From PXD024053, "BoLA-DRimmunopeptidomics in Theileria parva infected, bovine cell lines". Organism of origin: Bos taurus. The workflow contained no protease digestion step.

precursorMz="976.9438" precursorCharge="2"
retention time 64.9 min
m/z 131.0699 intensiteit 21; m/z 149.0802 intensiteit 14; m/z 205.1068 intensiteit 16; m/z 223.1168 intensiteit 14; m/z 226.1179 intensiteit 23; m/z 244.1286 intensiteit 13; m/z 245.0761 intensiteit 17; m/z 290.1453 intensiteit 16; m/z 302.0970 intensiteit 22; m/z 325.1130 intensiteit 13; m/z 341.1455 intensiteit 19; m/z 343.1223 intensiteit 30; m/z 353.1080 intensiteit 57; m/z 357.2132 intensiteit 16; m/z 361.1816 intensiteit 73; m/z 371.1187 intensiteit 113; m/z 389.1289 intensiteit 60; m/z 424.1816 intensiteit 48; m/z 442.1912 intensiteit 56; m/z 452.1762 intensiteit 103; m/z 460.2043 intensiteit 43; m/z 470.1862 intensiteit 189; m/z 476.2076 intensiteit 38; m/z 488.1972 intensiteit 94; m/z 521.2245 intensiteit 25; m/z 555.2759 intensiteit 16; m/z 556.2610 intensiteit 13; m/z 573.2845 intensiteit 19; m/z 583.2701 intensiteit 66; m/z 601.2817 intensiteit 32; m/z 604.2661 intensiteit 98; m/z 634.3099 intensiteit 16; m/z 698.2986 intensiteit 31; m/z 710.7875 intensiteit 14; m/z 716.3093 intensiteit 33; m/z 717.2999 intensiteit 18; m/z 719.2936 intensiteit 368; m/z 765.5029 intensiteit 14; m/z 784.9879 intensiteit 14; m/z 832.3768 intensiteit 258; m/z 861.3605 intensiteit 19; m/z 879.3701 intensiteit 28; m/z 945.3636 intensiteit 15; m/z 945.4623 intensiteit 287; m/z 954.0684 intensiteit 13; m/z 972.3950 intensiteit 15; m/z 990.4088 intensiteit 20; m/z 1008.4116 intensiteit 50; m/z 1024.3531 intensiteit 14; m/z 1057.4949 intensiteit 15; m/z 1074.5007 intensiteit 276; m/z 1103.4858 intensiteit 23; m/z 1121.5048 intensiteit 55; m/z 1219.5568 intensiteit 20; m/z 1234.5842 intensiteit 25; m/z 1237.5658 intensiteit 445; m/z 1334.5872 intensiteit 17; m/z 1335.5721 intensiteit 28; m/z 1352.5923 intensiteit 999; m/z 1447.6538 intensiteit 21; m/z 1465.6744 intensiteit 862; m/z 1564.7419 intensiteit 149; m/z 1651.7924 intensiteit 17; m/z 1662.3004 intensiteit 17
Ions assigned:
226.1179: int. GSV-H2O
244.1286: int. GSV
245.0761: b2
290.1453: y2
302.0970: b3
357.2132: int. GSVI
361.1816: y3
371.1187: b4-H2O
389.1289: b4
460.2043: a5
470.1862: b5-H2O
476.2076: y4
488.1972: b5
521.2245: int. IDYE
573.2845: a6
583.2701: b6-H2O
601.2817: b6
604.2661: y5
698.2986: b7-H2O
716.3093: b7
719.2936: y6
832.3768: y7
861.3605: b8-H2O
879.3701: b8
945.4623: y8
990.4088: b9-H2O
1008.4116: b9
1074.5007: y9
1103.4858: b10-H2O
1121.5048: b10
1219.5568: y10-H2O
1234.5842: b11
1237.5658: y10
1334.5872: y11-H2O
1335.5721: y11-NH3
1352.5923: y11
1447.6538: y12-H2O
1465.6744: y12
1564.7419: y13
Sequence: EDGSVIDYELIDQDARD, firm, 99%
Calculated monoisotopic mass: 1951.8647 Da
Precursor error: +4.3 ppm
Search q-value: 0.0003
Organism: Bos taurus